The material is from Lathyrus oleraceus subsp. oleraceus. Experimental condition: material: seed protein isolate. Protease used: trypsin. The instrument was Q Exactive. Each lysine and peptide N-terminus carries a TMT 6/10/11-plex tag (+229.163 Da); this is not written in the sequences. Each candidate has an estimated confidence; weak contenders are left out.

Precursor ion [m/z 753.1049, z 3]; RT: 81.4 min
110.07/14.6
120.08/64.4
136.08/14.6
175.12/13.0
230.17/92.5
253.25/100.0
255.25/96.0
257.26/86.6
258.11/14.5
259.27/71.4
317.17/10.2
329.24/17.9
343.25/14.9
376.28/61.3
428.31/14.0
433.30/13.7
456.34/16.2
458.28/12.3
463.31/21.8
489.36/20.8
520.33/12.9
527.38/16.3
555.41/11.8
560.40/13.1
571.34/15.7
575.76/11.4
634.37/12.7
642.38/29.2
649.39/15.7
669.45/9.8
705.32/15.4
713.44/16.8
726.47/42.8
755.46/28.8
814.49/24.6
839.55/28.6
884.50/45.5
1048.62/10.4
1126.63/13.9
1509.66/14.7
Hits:
1. LLVNGLVNLEGEQWSK: 99%
Backbone bonds with an ion: 9 of 15
From protein: Uncharacterized protein (KIW84_010071, A0A9D5BB22)
Neutral mass: 2256.293 Da
Order taken from the database: V7-Q13
Identified fragments: 376.28 (y1), 463.31 (y2), 649.39 (y3), 343.25 (b1), 456.34 (b2), 555.41 (b3), 669.45 (b4), 726.47 (b5), 839.55 (b6), 230.17 (intact tag)
Likely co-fragmented peptide: NVQALEIELQSQLALK, charge 3, m/z 752.45; its peaks: 489.36 (y2), 560.40 (y3), 571.34 (b3), 642.38 (b4), 755.46 (b5), 884.50 (b6), 1126.63 (b8)